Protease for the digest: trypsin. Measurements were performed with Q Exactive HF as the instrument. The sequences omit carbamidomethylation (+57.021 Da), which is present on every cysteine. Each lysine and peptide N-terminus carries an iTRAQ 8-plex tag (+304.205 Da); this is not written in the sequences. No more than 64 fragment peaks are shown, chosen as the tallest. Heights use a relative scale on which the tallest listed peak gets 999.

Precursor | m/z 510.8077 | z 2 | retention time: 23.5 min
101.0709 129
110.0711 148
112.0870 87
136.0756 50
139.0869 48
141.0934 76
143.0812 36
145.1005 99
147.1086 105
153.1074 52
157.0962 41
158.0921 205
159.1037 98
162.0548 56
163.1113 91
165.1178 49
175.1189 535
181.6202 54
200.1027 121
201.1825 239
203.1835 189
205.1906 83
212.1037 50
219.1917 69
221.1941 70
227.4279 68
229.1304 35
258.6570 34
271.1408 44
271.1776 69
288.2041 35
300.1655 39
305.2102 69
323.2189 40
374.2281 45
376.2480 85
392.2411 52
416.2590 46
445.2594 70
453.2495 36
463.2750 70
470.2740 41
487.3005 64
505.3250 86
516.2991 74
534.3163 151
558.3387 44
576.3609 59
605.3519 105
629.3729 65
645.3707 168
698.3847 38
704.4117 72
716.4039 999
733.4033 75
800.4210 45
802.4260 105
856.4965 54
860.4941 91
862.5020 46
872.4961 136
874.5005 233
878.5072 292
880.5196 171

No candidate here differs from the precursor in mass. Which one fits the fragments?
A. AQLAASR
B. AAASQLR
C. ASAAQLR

Candidate C.

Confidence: 0.99
Identified fragments:
175.1189  y1
288.2041  y2
416.2590  y3
487.3005  y4
558.3387  y5
645.3707  y6
376.2480  b1
463.2750  b2
534.3163  b3
605.3519  b4
733.4033  b5
158.0921  y1-NH3
271.1776  y2-NH3
470.2740  y4-NH3
516.2991  b3-H2O
271.1408  int. AAQ
101.0709  imm(Q)
112.0870  imm(R-NH3)
305.2102  intact tag